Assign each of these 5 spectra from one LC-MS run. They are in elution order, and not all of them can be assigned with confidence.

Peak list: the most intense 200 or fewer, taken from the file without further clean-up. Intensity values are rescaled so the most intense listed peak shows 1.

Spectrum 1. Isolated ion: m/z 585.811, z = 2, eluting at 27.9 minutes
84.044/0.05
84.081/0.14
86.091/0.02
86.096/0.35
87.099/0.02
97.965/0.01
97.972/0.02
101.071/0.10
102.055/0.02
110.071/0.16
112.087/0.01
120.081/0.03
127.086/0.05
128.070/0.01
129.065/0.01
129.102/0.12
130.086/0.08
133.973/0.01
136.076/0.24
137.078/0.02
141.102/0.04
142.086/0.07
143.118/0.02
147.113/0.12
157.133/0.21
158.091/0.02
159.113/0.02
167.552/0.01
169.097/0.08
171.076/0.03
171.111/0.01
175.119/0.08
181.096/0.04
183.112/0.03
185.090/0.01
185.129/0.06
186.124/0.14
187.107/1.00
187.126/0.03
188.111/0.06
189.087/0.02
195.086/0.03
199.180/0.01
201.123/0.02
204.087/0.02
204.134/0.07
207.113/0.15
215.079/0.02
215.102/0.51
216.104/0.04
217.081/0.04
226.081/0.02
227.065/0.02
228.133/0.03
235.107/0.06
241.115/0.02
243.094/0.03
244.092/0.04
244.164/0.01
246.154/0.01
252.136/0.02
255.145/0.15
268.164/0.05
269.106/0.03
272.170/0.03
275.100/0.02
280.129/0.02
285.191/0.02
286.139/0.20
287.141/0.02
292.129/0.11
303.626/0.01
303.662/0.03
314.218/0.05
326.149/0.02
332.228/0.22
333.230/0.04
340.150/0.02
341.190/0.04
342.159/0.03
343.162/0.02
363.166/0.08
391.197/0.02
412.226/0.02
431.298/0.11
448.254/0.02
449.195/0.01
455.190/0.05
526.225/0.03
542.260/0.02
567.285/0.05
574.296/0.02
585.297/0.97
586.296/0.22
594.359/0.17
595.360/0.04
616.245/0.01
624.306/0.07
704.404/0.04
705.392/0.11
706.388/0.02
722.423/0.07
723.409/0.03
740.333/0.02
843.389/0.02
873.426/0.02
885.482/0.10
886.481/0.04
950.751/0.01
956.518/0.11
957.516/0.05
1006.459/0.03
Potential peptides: {"DVAYQYVK[Carbamidomethyl]K": "70%", "other": "30%"}
Labelled peaks: 84.044 (immonium Q-NH3); 84.081 (immonium K-NH3); 101.071 (immonium Q); 129.102 (y1-H2O); 130.086 (y1-NH3); 136.076 (immonium Y); 137.078 (immonium Y M+1); 143.118 (internal VA-CO); 147.113 (y1); 171.111 (internal VA); 187.107 (a2); 188.111 (a2 M+1); 207.113 (internal AY-CO); 215.102 (b2); 216.104 (b2 M+1); 235.107 (internal AY); 285.191 (internal VK[Carbamidomethyl]); 286.139 (b3); 287.141 (b3 M+1); 292.129 (internal YQ); 314.218 (y2-H2O); 332.228 (y2); 333.230 (y2 M+1); 363.166 (internal AYQ); 391.197 (internal QYV); 431.298 (y3); 448.254 (internal YVK[Carbamidomethyl]); 455.190 (internal YQY); 526.225 (internal AYQY); 594.359 (y4); 595.360 (y4 M+1); 705.392 (y5-NH3); 722.423 (y5); 885.482 (y6); 886.481 (y6 M+1); 956.518 (y7); 957.516 (y7 M+1)

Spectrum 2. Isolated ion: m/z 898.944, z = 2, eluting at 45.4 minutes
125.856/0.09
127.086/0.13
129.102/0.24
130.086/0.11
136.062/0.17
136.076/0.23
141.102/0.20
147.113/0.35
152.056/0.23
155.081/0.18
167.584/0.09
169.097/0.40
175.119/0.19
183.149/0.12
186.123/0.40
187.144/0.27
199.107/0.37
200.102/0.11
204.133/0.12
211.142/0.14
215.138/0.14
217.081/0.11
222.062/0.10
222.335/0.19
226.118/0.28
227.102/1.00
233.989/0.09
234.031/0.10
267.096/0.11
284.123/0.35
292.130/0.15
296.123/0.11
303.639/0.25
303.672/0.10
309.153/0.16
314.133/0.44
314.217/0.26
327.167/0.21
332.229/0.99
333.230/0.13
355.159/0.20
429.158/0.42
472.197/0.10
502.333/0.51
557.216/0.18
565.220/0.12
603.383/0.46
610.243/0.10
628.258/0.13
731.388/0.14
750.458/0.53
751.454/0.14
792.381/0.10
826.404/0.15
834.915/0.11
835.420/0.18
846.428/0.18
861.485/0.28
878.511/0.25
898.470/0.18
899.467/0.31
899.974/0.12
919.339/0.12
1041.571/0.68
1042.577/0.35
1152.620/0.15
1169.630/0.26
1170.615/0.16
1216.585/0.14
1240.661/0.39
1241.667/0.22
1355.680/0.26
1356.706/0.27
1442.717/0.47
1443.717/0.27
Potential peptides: {"AGPESDAQYQFTGIK[Carbamidomethyl]K": "70%", "other": "30%"}
Labelled peaks: 127.086 (internal GP-CO); 129.102 (y1-H2O); 130.086 (y1-NH3); 136.076 (immonium Y); 147.113 (y1); 155.081 (internal GP); 199.107 (internal PE-CO); 200.102 (internal AQ); 217.081 (internal ES); 226.118 (b3); 227.102 (internal PE); 284.123 (internal GPE); 292.130 (internal QY); 296.123 (internal PES-H2O); 314.133 (internal PES); 314.217 (y2-H2O); 327.167 (a4); 332.229 (y2); 333.230 (y2 M+1); 355.159 (b4); 429.158 (internal PESD); 502.333 (y4); 557.216 (b6); 603.383 (y5); 610.243 (b7-H2O); 628.258 (b7); 750.458 (y6); 826.404 (y14-NH3^2); 834.915 (y14^2); 835.420 (y14^2 M+1); 861.485 (y7-NH3); 878.511 (y7); 1041.571 (y8); 1042.577 (y8 M+1); 1152.620 (y9-NH3); 1169.630 (y9); 1240.661 (y10); 1241.667 (y10 M+1); 1355.680 (y11); 1442.717 (y12); 1443.717 (y12 M+1)

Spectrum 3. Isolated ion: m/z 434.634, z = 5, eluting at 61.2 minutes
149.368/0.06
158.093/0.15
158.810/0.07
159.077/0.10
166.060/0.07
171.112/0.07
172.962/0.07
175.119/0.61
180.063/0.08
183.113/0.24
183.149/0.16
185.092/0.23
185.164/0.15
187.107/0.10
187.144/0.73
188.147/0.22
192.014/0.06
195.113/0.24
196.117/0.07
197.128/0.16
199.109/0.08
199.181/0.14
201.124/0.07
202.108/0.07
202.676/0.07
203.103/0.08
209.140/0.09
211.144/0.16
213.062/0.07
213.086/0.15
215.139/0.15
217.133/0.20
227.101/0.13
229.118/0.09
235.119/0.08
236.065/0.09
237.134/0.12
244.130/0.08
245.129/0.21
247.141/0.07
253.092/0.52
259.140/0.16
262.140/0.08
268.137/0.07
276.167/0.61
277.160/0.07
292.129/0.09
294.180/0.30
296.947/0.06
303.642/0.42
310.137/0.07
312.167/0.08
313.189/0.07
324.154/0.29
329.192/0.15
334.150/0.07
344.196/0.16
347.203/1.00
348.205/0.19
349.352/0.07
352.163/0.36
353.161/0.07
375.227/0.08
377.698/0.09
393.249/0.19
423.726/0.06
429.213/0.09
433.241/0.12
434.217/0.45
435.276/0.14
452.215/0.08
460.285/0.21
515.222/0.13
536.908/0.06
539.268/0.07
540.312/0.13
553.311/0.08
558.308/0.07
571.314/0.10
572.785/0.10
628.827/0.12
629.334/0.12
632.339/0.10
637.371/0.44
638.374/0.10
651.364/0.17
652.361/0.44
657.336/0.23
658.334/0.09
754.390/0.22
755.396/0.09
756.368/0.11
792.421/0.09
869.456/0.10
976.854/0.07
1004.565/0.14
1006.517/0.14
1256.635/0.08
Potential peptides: {"DHVYLQLHHLPPEQLATR at M+2": "99%"}
Labelled peaks: 158.093 (y1-NH3); 175.119 (y1); 253.092 (b2); 259.140 (y2-NH3); 276.167 (y2); 313.189 (internal QLA); 324.154 (internal PPE); 329.192 (y3-H2O); 334.150 (b3-H2O); 347.203 (y3); 348.205 (internal HLP); 352.163 (b3); 452.215 (internal PPEQ); 460.285 (y4); 515.222 (b4); 571.314 (y5-NH3); 628.827 (b10^2); 629.334 (b10^2 M+1); 756.368 (b6); 869.456 (b7); 1006.517 (b8); 1256.635 (b10)

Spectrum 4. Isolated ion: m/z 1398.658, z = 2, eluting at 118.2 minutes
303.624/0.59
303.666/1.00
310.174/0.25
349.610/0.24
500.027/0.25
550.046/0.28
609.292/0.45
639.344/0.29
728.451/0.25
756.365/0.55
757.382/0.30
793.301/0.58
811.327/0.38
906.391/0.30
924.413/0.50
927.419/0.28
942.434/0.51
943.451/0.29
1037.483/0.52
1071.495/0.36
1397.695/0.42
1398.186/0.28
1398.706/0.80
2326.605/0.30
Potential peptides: {"ETGQEHELIESM[Oxidation]PLLEWFANNYK at M+2": "90%"}
Labelled peaks: 310.174 (y2); 609.292 (y5); 639.344 (internal PLLEW); 756.365 (y6); 793.301 (b7-H2O); 811.327 (b7); 906.391 (b8-H2O); 924.413 (b8); 942.434 (y7); 1037.483 (b9); 1071.495 (y8)

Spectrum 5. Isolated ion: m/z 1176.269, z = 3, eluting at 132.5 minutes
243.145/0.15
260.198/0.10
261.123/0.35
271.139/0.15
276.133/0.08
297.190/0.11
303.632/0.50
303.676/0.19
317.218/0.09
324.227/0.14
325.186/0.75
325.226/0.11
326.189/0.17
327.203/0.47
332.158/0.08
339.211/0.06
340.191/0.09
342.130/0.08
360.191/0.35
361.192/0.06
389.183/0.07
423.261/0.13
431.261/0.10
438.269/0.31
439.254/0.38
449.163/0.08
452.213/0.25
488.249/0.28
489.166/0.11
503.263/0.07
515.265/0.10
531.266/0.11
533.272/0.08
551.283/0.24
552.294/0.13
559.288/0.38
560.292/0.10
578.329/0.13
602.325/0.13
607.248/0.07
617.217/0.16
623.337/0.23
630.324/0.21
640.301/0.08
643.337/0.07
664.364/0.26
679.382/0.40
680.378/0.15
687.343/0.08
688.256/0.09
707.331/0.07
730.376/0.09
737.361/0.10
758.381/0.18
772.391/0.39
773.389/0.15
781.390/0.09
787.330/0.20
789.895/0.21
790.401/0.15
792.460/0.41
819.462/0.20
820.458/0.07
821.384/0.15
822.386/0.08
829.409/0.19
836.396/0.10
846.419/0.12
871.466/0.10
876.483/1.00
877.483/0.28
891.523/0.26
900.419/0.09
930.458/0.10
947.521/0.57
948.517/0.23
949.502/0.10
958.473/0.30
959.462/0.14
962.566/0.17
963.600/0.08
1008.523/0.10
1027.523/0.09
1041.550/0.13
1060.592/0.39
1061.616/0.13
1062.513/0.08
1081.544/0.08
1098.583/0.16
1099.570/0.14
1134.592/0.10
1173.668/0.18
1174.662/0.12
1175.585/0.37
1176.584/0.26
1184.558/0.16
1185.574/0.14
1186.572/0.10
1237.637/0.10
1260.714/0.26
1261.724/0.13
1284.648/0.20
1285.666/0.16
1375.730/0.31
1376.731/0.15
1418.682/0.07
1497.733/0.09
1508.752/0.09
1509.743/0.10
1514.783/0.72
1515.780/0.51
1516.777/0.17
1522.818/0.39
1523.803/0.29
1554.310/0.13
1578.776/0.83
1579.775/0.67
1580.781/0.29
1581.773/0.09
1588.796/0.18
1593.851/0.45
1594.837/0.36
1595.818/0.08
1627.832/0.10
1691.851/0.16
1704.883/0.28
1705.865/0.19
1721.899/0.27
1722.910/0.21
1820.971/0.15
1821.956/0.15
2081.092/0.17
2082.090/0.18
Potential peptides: {"NIVPIIDGFEWPEPQVLPEDM[Oxidation]QAVLTFNGIK at M+1": "98%"}
Labelled peaks: 260.198 (y2); 317.218 (y3); 324.227 (internal PII); 325.186 (internal PQV); 326.189 (internal PQV M+1); 327.203 (b3); 340.191 (y6^2); 342.130 (internal PED); 431.261 (y4); 438.269 (internal PQVL); 439.254 (internal PIID); 449.163 (internal DGFE); 452.213 (internal PEPQ); 489.166 (internal PEDM[Oxidation]); 551.283 (internal PEPQV); 578.329 (y5); 664.364 (internal PEPQVL); 679.382 (y6); 688.256 (internal PEDM[Oxidation]QA); 781.390 (y14-NH3^2); 789.895 (y14^2); 790.401 (y14^2 M+1); 792.460 (y7); 891.523 (y8); 962.566 (y9); 1008.523 (y18^2); 1081.544 (b10-NH3); 1098.583 (b10); 1173.668 (y11-CH4SO); 1174.662 (y11-CH4SO M+1); 1284.648 (b11); 1514.783 (y14-CH4SO); 1515.780 (y14-CH4SO M+1); 1516.777 (y14-CH4SO M+2); 1578.776 (y14); 1579.775 (y14 M+1); 1580.781 (y14 M+2); 1581.773 (y14 M+3); 1691.851 (y15); 2081.092 (y19-CH4SO); 2082.090 (y19-CH4SO M+1)

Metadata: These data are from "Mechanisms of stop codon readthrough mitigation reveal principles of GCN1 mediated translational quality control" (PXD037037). Species listed for the study: Caenorhabditis elegans and Homo sapiens. Enzymatic digestion was performed using trypsin. The instrument was Q Exactive HF, and the fragmentation method was HCD.